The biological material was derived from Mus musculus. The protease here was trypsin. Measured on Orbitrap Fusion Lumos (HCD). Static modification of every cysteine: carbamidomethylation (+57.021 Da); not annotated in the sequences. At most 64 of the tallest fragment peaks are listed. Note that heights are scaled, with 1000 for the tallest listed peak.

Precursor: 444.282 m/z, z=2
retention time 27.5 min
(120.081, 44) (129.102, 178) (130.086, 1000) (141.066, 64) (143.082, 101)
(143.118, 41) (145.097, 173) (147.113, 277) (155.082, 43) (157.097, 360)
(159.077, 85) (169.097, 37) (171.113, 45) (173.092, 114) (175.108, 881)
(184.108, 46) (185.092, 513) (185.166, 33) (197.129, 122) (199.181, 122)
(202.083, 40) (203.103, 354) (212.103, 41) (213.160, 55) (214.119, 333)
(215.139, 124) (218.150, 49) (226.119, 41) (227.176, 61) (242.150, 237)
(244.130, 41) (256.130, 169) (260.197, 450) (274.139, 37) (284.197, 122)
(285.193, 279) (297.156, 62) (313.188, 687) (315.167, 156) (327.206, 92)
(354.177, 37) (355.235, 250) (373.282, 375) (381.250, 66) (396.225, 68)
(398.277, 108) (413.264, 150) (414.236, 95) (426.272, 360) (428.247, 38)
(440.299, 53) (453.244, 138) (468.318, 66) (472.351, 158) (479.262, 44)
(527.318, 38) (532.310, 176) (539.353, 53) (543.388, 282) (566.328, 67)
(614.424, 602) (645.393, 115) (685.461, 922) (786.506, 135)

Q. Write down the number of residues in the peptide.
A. 9 residues long.

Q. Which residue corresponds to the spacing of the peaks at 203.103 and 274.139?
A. The observed gap, 71.036, agrees with the residue mass of alanine (A), 71.037.

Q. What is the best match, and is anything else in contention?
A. TTAAAVILK
Confidence: confident
Not ruled out: none in contention

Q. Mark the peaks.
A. {"y1-NH3": 130.086, "y7": 685.461, "a2": 175.108, "int. AAAV": 313.188, "y6": 614.424, "b2-H2O": 185.092, "y2": 260.197, "y3": 373.282, "b2": 203.103, "int. AAA": 214.119, "y5": 543.388, "y1": 147.113, "int. AAVI": 355.235, "int. AAV": 242.150, "y1-H2O": 129.102, "int. TA-CO": 145.097, "b3-H2O": 256.130, "y4": 472.351, "int. TAAA": 315.167, "y8": 786.506, "int. IL-CO": 199.181, "int. AVI": 284.197, "int. TA": 173.092, "int. AA": 143.082, "int. IL": 227.176, "int. VI": 213.160, "int. AV": 171.113, "int. TA-H2O": 155.082, "int. TAA-H2O": 226.119, "int. AV-CO": 143.118, "int. TAA": 244.130, "b3": 274.139, "int. VI-CO": 185.166}

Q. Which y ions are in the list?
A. y1, y2, y3, y4, y5, y6, y7 and y8.

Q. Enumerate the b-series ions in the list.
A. b2 and b3.

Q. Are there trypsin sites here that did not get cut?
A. None present.